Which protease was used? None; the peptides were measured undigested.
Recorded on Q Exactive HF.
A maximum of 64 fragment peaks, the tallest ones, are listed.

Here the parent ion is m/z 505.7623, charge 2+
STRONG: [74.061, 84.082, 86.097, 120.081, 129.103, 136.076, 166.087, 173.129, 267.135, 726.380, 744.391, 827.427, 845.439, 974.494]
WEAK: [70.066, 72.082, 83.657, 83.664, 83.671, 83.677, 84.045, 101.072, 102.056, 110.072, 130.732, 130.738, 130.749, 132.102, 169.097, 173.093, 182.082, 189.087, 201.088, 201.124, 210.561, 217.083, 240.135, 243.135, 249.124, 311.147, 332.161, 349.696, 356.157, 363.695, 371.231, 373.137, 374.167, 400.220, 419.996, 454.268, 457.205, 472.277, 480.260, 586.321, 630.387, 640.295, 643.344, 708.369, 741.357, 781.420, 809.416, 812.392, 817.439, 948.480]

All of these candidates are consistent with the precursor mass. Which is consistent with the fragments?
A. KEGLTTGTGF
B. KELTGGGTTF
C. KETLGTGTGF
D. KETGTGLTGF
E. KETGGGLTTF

Pick B, KELTGGGTTF.

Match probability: 99%
What each peak is: T immonium (74.061) | E-H2O immonium (84.045) | K-NH3 immonium (84.082) | L/I immonium (86.097) | E immonium (102.056) | F immonium (120.081) | y1 (166.087) | b2-H2O (240.135) | int EL (243.135) | y2-H2O (249.124) | y2 (267.135) | b8-H2O++ (363.695) | b3 (371.231) | b4-H2O (454.268) | b4 (472.277) | b6 (586.321) | y7 (640.295) | b7 (643.344) | b8-H2O (726.380) | b8 (744.391) | a9 (817.439) | b9-H2O (827.427) | b9 (845.439)